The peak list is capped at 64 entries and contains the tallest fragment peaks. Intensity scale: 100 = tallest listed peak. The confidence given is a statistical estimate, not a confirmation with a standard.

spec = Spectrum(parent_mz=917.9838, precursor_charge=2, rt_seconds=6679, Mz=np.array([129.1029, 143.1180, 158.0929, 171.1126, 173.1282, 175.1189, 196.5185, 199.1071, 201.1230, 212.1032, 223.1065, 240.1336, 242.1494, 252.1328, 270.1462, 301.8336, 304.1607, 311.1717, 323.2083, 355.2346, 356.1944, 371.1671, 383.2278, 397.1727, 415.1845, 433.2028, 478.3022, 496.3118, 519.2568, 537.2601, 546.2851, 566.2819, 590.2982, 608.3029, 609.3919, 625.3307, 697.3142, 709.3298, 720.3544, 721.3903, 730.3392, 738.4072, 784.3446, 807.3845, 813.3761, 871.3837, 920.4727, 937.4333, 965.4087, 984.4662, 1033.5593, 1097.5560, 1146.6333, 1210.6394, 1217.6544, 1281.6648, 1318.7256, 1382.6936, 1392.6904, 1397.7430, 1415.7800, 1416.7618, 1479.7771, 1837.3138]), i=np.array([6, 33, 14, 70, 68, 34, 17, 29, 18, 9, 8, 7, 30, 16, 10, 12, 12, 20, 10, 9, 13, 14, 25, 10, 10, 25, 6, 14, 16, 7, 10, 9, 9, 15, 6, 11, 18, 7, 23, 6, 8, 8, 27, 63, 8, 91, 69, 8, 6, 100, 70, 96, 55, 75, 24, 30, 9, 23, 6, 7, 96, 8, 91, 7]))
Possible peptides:
- GLANPTALLLSSMM[+15.9949]MLR | 0.50
- GLANPTALLLSSMMM[+15.9949]LR | 0.45
Observed mass: 1833.953 Da
Peak annotations, assuming the first:
143.1180	a2
158.0929	y1-NH3
171.1126	b2
173.1282	int LS-CO
175.1189	y1
199.1071	int PT
201.1230	int LS
212.1032	int NP
242.1494	b3
252.1328	int PTA-H2O
270.1462	int PTA
356.1944	b4
383.2278	int PTAL
496.3118	int PTALL
537.2601	b6-NH3
566.2819	y4
608.3029	b7-NH3
625.3307	b7
697.3142	y5
720.3544	y6-CH4SO
721.3903	b8-NH3
738.4072	b8
784.3446	y6
807.3845	y7-CH4SO
871.3837	y7
920.4727	y8-CH4SO
984.4662	y8
1033.5593	y9-CH4SO
1097.5560	y9
1146.6333	y10-CH4SO
1210.6394	y10
1281.6648	y11
1318.7256	y12-CH4SO
1382.6936	y12
1415.7800	y13-CH4SO
1479.7771	y13

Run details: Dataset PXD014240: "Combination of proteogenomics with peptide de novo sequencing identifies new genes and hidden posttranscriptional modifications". The material is from Sordaria macrospora. Sample details: strain: R19027 (wild type); genotype: wild type; genome: PRJNA391581; material: mycelium; time: 7 days; medium: BMM liquid medium; method: trypsin digestion, pH 8. Digestion enzyme: trypsin.